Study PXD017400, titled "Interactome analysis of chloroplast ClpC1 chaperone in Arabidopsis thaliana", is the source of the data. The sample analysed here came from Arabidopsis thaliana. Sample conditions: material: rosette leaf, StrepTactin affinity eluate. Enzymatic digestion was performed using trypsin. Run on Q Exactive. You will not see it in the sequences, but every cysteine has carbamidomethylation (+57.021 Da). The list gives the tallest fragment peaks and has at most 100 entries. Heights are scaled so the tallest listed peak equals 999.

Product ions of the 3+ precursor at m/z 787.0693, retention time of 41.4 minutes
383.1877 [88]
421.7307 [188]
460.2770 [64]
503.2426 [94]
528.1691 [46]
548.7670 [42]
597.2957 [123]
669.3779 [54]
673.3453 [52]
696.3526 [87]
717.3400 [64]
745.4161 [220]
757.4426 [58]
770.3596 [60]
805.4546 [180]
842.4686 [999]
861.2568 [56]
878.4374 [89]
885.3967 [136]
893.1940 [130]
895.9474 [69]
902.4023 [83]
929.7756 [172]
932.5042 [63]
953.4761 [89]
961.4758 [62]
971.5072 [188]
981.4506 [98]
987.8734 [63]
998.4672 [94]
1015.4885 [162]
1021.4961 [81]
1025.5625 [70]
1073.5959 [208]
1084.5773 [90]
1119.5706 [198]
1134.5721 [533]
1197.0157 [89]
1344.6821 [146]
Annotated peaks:
ion	m/z
y4	460.2770
y7 +GLD	745.4161
y8 +P	842.4686
y8++	421.7307
y9 +E	971.5072
y10 +Y	1134.5721
b8	902.4023
b9 +L	1015.4885
b9-NH3	998.4672
Peptide: INAWNSDTLPIYEPGLDDVVK
Probability correct: 0.90
Modifications: none
Chemical formula: C107H163N25O35
Bond coverage: 7 of 20
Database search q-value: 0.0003
Measured neutral mass: 2358.186 Da